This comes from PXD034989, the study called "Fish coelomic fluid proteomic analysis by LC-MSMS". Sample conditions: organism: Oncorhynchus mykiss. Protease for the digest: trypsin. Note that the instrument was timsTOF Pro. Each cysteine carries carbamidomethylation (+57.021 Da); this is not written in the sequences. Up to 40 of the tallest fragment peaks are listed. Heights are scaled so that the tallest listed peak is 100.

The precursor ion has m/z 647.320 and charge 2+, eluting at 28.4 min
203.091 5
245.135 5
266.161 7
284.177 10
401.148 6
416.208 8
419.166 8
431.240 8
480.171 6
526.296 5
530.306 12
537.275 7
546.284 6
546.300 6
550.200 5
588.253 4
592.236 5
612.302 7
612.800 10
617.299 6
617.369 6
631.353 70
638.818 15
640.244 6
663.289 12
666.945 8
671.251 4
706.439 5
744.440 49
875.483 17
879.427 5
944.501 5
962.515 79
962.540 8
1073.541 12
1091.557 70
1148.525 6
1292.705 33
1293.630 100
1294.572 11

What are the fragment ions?
284.177 y2; 431.240 y3; 530.306 y4; 631.353 y5; 744.440 y6; 875.483 y7; 962.515 y8; 1091.557 y9; 546.284 y9++; 419.166 b4; 550.200 b5; 663.289 b6; 266.161 y2-H2O; 944.501 y8-H2O; 1073.541 y9-H2O; 537.275 y9-H2O++; 401.148 b4-H2O; 638.818 precursor-NH3++; 1293.630 precursor; 245.135 int. MI

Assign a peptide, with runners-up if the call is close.
AMESMITVFHK
How sure: 99%

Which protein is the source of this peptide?
Protein S100 (A0A8C7U0X4, Oncorhynchus mykiss), residues 47 to 57; it is shared, with other genes numbering 6.

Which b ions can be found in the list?
b4, b5 and b6.